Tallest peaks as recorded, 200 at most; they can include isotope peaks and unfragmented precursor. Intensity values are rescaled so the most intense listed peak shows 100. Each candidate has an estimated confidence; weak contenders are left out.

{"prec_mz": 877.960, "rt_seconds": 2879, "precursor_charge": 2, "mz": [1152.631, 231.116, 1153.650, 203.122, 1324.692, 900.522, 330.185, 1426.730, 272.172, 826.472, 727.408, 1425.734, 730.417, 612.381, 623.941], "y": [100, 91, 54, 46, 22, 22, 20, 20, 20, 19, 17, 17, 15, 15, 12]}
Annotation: 272.172 y2+ +PR | 612.381 y5+ +LLN | 727.408 y6+ +D | 826.472 y7+ +V | 1152.631 y10+ +PTQ | 1324.692 y12+ +GD | 1425.734 y13+ +T | 231.116 b2+ +MV | 330.185 b3+ +V | 203.122 a2+ | 1426.730 y13+ iso1
Peptide: MVVTGDPTQVDLLNPR
P(correct): 99%
Mods: none | Bond coverage: 8 of 15 | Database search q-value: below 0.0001 | Source protein: PhoH-like protein (phoH, A0A0H3C556) | Species: Caulobacter vibrioides | Measured neutral mass: 1753.905 Da

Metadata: Organism(s): Caulobacter vibrioides. The study maps protein interaction partners of the cell-division regulator DipM and its autolysin targets in Caulobacter crescentus by crosslinking co-immunoprecipitation and mass spectrometry. These runs belong to the SdpA-FLAG bait experiment, in which the FLAG-tagged lytic transglycosylase SdpA is compared with an untagged SdpA control strain. Conditions of this sample: strain: NA1000 derivative; material: cells; extract: anti-FLAG co-immunoprecipitation after formaldehyde crosslinking. The digestion used trypsin. The peptide ions were fragmented by HCD; the mass spectrometer was Q Exactive Plus.